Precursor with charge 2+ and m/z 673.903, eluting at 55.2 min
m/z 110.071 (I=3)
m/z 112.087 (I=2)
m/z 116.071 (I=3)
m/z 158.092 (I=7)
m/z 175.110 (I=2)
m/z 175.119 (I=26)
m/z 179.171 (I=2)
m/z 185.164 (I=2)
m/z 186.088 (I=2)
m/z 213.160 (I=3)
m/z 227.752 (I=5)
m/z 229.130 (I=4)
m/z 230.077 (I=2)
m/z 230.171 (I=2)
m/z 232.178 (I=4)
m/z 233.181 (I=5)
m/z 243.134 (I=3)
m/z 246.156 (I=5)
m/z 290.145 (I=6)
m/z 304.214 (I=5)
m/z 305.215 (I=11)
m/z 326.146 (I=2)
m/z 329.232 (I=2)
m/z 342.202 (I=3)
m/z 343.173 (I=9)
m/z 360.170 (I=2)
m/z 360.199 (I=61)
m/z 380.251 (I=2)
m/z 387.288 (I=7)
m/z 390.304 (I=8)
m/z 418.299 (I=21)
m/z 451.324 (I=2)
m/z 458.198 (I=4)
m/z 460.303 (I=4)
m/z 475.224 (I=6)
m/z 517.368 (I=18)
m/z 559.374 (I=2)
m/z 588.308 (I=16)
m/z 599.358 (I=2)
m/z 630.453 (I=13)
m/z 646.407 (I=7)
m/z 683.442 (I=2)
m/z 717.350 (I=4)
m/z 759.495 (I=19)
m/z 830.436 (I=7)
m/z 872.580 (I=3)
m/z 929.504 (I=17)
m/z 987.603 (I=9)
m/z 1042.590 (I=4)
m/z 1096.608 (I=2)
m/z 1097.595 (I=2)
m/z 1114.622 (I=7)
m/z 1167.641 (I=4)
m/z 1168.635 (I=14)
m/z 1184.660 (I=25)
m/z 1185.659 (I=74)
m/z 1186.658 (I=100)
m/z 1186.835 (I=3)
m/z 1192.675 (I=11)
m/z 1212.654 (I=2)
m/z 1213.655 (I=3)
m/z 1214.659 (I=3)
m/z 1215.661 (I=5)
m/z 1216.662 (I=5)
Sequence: [TMTpro]-IVLEIDNAR
Estimated probability: 60%
Other possibilities: [TMTpro]-VILEIDNAR (confidence 15%)
Observed mass: 1345.791 Da
Annotated peaks (first sequence): [(112.087, "imm R-17"), (158.092, "y1-17"), (175.119, "y1"), (185.164, "internal VL-28"), (186.088, "internal NA"), (213.160, "internal VL"), (229.130, "y2-17"), (230.077, "internal DN"), (243.134, "internal LE"), (246.156, "y2"), (305.215, "whole tag"), (342.202, "internal VLE"), (343.173, "y3-17"), (360.199, "y3"), (390.304, "a1"), (418.299, "b1"), (458.198, "y4-17"), (475.224, "y4"), (517.368, "b2"), (588.308, "y5"), (630.453, "b3"), (717.350, "y6"), (759.495, "b4"), (830.436, "y7"), (872.580, "b5"), (929.504, "y8"), (987.603, "b6")]

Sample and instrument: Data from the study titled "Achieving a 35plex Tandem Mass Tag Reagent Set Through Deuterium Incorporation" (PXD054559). Species sampled: Homo sapiens. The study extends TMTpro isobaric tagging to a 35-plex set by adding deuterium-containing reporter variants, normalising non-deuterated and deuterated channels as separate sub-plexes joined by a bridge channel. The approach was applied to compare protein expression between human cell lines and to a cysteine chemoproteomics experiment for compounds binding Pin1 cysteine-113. Recorded for this sample: material: cells. The protein sample was treated with trypsin for digestion. Spectra were acquired by HCD fragmentation.